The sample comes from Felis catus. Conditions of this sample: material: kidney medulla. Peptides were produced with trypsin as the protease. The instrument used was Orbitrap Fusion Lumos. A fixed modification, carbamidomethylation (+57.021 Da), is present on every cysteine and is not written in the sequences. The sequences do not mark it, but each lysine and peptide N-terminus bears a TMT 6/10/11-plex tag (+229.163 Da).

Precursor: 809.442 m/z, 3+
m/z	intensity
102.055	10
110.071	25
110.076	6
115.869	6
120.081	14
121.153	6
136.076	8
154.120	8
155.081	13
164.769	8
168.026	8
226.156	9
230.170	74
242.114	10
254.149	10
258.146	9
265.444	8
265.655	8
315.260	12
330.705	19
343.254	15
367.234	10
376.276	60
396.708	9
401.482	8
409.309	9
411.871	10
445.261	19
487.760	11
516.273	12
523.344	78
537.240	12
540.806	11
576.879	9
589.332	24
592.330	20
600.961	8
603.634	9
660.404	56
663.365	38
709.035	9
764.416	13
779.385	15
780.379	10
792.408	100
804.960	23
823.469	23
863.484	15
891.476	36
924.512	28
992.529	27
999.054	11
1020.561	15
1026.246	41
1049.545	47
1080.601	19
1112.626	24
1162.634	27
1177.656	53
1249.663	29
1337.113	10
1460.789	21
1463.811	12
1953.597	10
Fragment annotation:
| m/z | ion |
|---|---|
| 376.276 | y1 +K |
| 523.344 | y2 +F |
| 660.404 | y3 +H |
| 330.705 | y3++ |
| 823.469 | y4 +Y |
| 924.512 | y5 +T |
| 1080.601 | y7 +GV |
| 540.806 | y7++ |
| 1177.656 | y8 +P |
| 589.332 | y8++ |
| 445.261 | b2 +NT |
| 592.330 | b3 +F |
| 663.365 | b4 +A |
| 792.408 | b5 +E |
| 891.476 | b6 +V |
| 992.529 | b7 +T |
| 1049.545 | b8 +G |
| 1162.634 | b9 +L |
| 1249.663 | b10 +S |
| 764.416 | a5 |
| 863.484 | a6 |
| 155.081 | internal-PG |
| 242.114 | internal-SPG |
| 254.149 | internal-PGV |
| 258.146 | internal-VTG |
| 102.055 | Imm-E |
| 110.071 | Imm-H |
| 120.081 | Imm-F |
| 136.076 | Imm-Y |
| 230.170 | tag ion |
Proposed sequence: NTFAEVTGLSPGVTYHFK (prob. 99%)
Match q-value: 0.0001
From protein: Fibronectin (FN1, A0ABI7ZUC0)
Residues whose order the peaks leave open: N1-T2, G12-V13